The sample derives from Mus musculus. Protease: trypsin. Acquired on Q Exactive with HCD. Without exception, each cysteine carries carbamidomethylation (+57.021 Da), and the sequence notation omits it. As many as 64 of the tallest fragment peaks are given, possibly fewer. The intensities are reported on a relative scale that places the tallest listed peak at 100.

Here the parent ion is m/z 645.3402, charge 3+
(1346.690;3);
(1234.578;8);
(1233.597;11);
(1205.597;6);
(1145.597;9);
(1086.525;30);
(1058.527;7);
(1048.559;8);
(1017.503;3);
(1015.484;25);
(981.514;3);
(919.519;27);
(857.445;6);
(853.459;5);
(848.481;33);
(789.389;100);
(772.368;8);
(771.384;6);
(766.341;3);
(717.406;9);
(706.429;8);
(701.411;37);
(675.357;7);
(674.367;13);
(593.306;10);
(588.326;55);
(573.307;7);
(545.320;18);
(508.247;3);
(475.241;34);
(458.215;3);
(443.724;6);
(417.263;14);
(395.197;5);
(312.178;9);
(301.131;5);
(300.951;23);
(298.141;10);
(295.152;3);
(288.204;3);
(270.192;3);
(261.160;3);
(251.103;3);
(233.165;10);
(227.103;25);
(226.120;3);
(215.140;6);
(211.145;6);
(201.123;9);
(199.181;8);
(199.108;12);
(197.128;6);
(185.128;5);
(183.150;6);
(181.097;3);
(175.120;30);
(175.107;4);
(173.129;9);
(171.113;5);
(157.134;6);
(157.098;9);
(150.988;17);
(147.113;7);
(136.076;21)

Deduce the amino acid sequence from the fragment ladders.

The neutral mass is 1932.999 Da for the 3+ precursor at m/z 645.3402.

Series: y; read from: C-terminus; start: water plus a proton (19.018):
y1 175.120: +156.102 = R
y2 312.178: +137.058 = H
y3 475.241: +163.063 = Y
y4 588.326: +113.085 = L/I
y5 701.411: +113.085 = L/I
y6 848.481: +147.070 = F
y7 919.519: +71.038 = A
y8 1048.559: +129.040 = E
y9 1145.597: +97.038 = P
The last y ion falls 788.41 short of MH+, which corresponds to residues left unassigned

b fragments, read from the N-terminus, starting with one proton (1.007):
b2 270.192: +269.185 = perhaps L/I + R (order unknown)
b3 417.263: +147.071 = F
b4 545.320: +128.057 = Q
b5 674.367: +129.047 = E
b6 789.389: +115.022 = D
b8 1015.484: +226.095 = perhaps E + P (order unknown)
b9 1086.525: +71.041 = A
b10 1233.597: +147.072 = F
b11 1346.690: +113.093 = L/I

Sequence with mass gaps: {269.185}FQEDPEAFLLYHR. Each L may be isoleucine.

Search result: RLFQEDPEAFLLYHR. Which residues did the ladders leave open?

The gap of 269.185 is RL, calculated 269.185.
The whole peptide comes to 1932.985 Da, against 1932.999 measured.

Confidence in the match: confident
Explained peaks:
Y immonium 136.08
y1 175.12
internal-PE-28 199.11
internal-PE 227.10
internal-LF-28 233.17
internal-LF 261.16
b2 270.19
y2-17 295.15
internal-PEA 298.14
internal-YH 301.13
y2 312.18
b6^2+ 395.20
b3 417.26
b7^2+ 443.72
y3-17 458.22
y3 475.24
b8^2+ 508.25
b4 545.32
y9^2+ 573.31
y4 588.33
y14^3+ 593.31
b5 674.37
y5 701.41
b6-18 771.38
b6-17 772.37
b6 789.39
y6 848.48
y7 919.52
b8 1015.48
y8 1048.56
a9 1058.53
b9 1086.53
y9 1145.60
a10 1205.60
b10 1233.60
b11 1346.69